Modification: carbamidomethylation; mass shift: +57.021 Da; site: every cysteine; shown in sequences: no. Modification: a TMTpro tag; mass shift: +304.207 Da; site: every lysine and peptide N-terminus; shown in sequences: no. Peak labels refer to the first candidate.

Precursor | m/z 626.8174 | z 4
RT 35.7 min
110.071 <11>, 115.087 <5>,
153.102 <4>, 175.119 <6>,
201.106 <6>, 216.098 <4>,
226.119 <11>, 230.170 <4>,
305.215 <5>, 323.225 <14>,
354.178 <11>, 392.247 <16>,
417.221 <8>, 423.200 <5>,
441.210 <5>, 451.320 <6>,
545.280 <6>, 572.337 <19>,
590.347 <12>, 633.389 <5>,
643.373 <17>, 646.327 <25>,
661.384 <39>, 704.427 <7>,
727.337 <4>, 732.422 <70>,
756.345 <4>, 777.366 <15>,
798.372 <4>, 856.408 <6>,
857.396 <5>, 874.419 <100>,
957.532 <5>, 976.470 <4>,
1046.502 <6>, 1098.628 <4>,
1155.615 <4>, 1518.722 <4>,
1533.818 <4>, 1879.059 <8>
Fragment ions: 874.419 [y8] | 732.422 [b5] | 661.384 [b4] | 646.327 [y6] | 572.337 [b3-18] | 643.373 [b4-18] | 392.247 [b1] | 777.366 [y7] | 590.347 [b3] | 226.119 [internal PQ] | 354.178 [internal PQQ] | 417.221 [y4] | 704.427 [a5] | 545.280 [y5] | 1046.502 [y10] | 856.408 [y8-18] | 175.119 [y1] | 857.396 [y8-17] | 633.389 [a4] | 957.532 [b7] | 305.215 [whole tag] | 441.210 [internal PQQS] | 216.098 [internal QS]
Proposed sequence: SPTAAPQQSASQATPMTQGQGR - near certain
Modifications: only the fixed ones
Elemental formula: C96[13C]7H171N31[15N]2O37S
Calculated mass: 2503.2410 Da
Precursor mass error: -0.2 ppm
Cleavages seen: 12 of 21
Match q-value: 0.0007
Source protein: Synapsin-1 (Syn1, P09951)
Location: 508-529
Taxon: Rattus norvegicus
Measured neutral mass: 2503.240 Da
Residues the ladder does not order: P2-T3, P6-Q7, Q8-Q12, A13-T14, G19-G21

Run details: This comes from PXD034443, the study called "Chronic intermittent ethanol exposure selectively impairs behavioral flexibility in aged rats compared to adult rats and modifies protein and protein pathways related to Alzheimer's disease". This one is from Rattus norvegicus. Conditions of this sample: material: hippocampus; time: young adult (8 weeks old at start); tmt mix: ethanol gavage and water gavage rats; fraction: 19. Enzyme used for proteolysis: trypsin. Note that the instrument was Q Exactive HF.